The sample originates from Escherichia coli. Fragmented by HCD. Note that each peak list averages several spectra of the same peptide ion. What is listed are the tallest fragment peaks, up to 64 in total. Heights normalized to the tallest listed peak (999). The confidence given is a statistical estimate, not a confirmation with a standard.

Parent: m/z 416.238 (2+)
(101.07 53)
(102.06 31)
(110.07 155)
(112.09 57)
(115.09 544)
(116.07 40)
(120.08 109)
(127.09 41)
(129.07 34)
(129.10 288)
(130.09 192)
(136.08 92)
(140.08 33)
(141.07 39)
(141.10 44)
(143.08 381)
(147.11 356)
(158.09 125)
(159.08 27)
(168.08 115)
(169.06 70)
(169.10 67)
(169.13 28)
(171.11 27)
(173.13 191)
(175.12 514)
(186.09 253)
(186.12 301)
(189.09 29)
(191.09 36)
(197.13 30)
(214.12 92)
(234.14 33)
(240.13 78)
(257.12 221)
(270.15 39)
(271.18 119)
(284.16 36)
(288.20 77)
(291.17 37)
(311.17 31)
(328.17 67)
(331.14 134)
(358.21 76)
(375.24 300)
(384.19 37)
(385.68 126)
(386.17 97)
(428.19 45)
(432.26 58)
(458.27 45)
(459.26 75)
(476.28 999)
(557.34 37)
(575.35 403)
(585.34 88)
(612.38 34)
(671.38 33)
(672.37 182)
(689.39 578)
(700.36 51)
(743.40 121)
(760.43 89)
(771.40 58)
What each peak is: {"y(1)+ +R": 175.12, "y(2)+ +I": 288.20, "y(3)+ +S": 375.24, "y(4)+ +T": 476.28, "y(5)+ +V": 575.35, "y(6)+ +N": 689.39, "y(7)+ +A": 760.43, "b(2)+ +AA": 143.08, "b(3)+ +N": 257.12, "y(1)-NH3+": 158.09, "y(2)-NH3+": 271.18, "y(3)-NH3+": 358.21, "y(4)-H2O+": 458.27, "y(4)-NH3+": 459.26, "y(5)-H2O+": 557.34, "y(6)-H2O+": 671.38, "y(6)-NH3+": 672.37, "y(7)-NH3+": 743.40, "a(2)+": 115.09, "int. AN": 186.09, "int. NV-CO": 186.12, "int. TS": 189.09, "int. NV": 214.12, "Imm-R-NH3": 112.09}
Peptide: AANVTSIR
Reliability: 0.99
Modified residues: none
Molecular formula: C34H62N12O12
Calculated mass: 830.4610 Da
Explained intensity: 64%
Protein: Intermembrane phospholipid transport system binding protein MlaD (mlaD, P64604)
Taxon: Escherichia coli